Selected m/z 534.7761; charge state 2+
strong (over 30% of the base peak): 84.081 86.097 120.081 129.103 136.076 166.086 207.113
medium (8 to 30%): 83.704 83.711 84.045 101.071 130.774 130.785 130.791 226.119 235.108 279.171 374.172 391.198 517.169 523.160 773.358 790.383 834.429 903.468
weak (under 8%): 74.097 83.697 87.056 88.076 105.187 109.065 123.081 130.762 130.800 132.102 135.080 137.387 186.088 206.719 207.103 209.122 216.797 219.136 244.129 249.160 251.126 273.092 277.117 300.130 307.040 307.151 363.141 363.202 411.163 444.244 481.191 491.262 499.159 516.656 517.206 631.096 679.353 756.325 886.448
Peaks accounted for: 166.09 (y1 +F) | 279.17 (y2 +L) | 363.20 (b3 +KYA) | 491.26 (b4 +Q) | 790.38 (b7 +NGQ) | 903.47 (b8 +L) | 773.36 (b7-NH3) | 886.45 (b8-NH3) | 186.09 (int. GQ) | 207.11 (int. YA-CO) | 235.11 (int. YA) | 300.13 (int. QNG) | 84.05 (immonium Q-NH3) | 84.08 (immonium K-NH3) | 86.10 (immonium L/I) | 87.06 (immonium N) | 101.07 (immonium Q) | 120.08 (immonium F) | 136.08 (immonium Y)
Peptide call: KYAQNGQLF
Estimated confidence: 95%
Modifications: none
Calculated mass: 1067.5400 Da
Precursor mass error: -2.2 ppm
Share of listed intensity explained: 61%
Bonds covered: 4 of 8
Organism: Homo sapiens
Measured neutral mass: 1067.538 Da
Order not fixed by the main ion series: K1-A3, N5-Q7

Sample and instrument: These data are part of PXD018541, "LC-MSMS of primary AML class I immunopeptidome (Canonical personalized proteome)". The sample was prepared from Homo sapiens. Experimental condition: material: leukemic blasts; clinical group: acute myeloid leukemia; extract: MHC class I peptides. The workflow contained no protease digestion step. Mass spectrometer used: Q Exactive HF.